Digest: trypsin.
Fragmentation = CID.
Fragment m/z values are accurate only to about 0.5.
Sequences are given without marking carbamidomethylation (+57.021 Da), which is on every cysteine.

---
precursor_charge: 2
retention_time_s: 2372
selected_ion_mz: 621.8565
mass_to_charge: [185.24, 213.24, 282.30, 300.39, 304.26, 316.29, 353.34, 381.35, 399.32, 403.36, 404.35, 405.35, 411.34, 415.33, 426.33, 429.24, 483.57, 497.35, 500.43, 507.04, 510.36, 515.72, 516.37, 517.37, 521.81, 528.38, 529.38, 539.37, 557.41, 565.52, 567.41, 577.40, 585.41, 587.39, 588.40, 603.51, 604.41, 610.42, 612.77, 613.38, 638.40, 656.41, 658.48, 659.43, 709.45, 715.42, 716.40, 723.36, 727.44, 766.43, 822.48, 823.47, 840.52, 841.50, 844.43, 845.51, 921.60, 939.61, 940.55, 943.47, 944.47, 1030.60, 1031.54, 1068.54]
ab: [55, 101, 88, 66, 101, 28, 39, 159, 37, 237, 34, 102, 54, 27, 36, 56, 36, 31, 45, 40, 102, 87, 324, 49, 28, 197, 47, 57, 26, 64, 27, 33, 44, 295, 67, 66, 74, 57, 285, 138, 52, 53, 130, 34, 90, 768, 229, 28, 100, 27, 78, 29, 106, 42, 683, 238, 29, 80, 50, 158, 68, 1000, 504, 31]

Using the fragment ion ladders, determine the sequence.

The neutral mass is 1241.698 Da for the 2+ precursor at m/z 621.8565.

y ladder, starting at 19.018 for water plus a proton, read from the C-terminus:
y2 304.26: +285.24 = a gap that could be E + R, or V + W
y3 403.36: +99.10 = V
y4 516.37: +113.01 = L/I
y5 587.39: +71.02 = A
y6 658.48: +71.09 = A
y7 715.42: +56.94 = G
y8 844.43: +129.01 = E
y9 943.47: +99.04 = V
y10 1030.60: +87.13 = S
Between the last y ion and the whole peptide (MH+): 212.11 = a gap that could be D + P, or L/I + V

Series: b; read from: N-terminus; start: a proton (1.007):
b2 213.24: +212.23 = a gap that could be D + P, or L/I + V
b(n) 399.32: +186.08 = a gap that could be W, or A + D, or E + G, or S + V
b(n) 528.38: +129.06 = E
b(n) 585.41: +57.03 = G
b(n) 656.41: +71.00 = A
b(n) 727.44: +71.03 = A
b(n) 840.52: +113.08 = L/I
b(n) 939.61: +99.09 = V
b(n) 1068.54: +128.93 = E
Last b ion to MH+ minus water: 156.16 = R

Result: [212.23 Da]SVEGAALVER, incomplete where a mass is shown. Mass does not tell L from I, so L stands for either.

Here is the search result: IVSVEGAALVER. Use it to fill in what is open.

- IV: calculated 212.152, observed 212.23
Peptide mass: 1241.698 Da (calculated).

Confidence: 99%
Assignments:
mz,ion
185.24,a2
213.24,b2
282.30,b3-H2O
304.26,y2
381.35,b4-H2O
399.32,b4
403.36,y3
404.35,y3 M+1
500.43,a5
510.36,b5-H2O
515.72,y10++
516.37,y4
517.37,y4 M+1
528.38,b5
529.38,b5 M+1
557.41,a6
565.52,y11++
567.41,b6-H2O
585.41,b6
587.39,y5
588.40,y5 M+1
612.77,parent-H2O++
638.40,b7-H2O
656.41,b7
658.48,y6
659.43,y6 M+1
709.45,b8-H2O
715.42,y7
716.40,y7 M+1
727.44,b8
822.48,b9-H2O
823.47,b9-H2O M+1
840.52,b9
841.50,b9 M+1
844.43,y8
845.51,y8 M+1
921.60,b10-H2O
939.61,b10
940.55,b10 M+1
943.47,y9
944.47,y9 M+1
1030.60,y10
1031.54,y10 M+1
1068.54,b11